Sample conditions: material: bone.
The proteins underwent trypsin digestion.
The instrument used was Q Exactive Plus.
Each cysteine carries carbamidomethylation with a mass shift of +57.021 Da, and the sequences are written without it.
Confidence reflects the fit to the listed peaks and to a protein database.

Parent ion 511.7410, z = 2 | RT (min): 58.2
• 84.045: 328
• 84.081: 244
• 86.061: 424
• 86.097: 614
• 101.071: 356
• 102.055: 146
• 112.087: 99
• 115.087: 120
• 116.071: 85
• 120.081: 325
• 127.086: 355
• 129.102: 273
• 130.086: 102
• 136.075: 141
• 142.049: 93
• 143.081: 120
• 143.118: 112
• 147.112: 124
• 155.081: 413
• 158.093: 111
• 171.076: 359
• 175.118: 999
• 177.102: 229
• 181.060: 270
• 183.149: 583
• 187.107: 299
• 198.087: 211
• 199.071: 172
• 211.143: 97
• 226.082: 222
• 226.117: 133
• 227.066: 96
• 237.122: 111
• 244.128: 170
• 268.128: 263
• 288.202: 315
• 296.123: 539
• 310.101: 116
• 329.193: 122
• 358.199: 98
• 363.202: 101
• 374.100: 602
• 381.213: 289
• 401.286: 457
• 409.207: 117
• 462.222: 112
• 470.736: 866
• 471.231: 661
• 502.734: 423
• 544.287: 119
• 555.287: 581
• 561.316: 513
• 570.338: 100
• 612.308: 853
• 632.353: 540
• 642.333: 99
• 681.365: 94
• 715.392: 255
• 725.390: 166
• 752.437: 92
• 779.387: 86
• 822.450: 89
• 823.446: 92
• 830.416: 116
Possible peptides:
1. QDM[+15.9949]ACLLR 0.50
2. QDM[+15.9949]ACLIR 0.50
These differ only by I and L, which have the same mass.
Explained peaks for the leading candidate:
• 84.045: 328 imm(Q-NH3)
• 84.081: 244 ?
• 86.061: 424 ?
• 86.097: 614 imm(L/I)
• 101.071: 356 a1
• 102.055: 146 ?
• 112.087: 99 imm(R-NH3)
• 115.087: 120 ?
• 116.071: 85 ?
• 120.081: 325 ?
• 127.086: 355 ?
• 129.102: 273 ?
• 130.086: 102 ?
• 136.075: 141 ?
• 142.049: 93 ?
• 143.081: 120 ?
• 143.118: 112 ?
• 147.112: 124 ?
• 155.081: 413 ?
• 158.093: 111 y1-NH3
• 171.076: 359 ?
• 175.118: 999 y1
• 177.102: 229 ?
• 181.060: 270 ?
• 183.149: 583 ?
• 187.107: 299 ?
• 198.087: 211 ?
• 199.071: 172 ?
• 211.143: 97 ?
• 226.082: 222 b2-H2O
• 226.117: 133 ?
• 227.066: 96 b2-NH3
• 237.122: 111 ?
• 244.128: 170 ?
• 268.128: 263 ?
• 288.202: 315 y2
• 296.123: 539 ?
• 310.101: 116 ?
• 329.193: 122 ?
• 358.199: 98 ?
• 363.202: 101 ?
• 374.100: 602 b3-NH3
• 381.213: 289 ?
• 401.286: 457 y3
• 409.207: 117 ?
• 462.222: 112 ?
• 470.736: 866 ?
• 471.231: 661 ?
• 502.734: 423 p-H2O++
• 544.287: 119 y4-NH3
• 555.287: 581 ?
• 561.316: 513 y4
• 570.338: 100 ?
• 612.308: 853 ?
• 632.353: 540 y5
• 642.333: 99 ?
• 681.365: 94 ?
• 715.392: 255 y6-CH4SO
• 725.390: 166 ?
• 752.437: 92 ?
• 779.387: 86 y6
• 822.450: 89 ?
• 823.446: 92 ?
• 830.416: 116 y7-CH4SO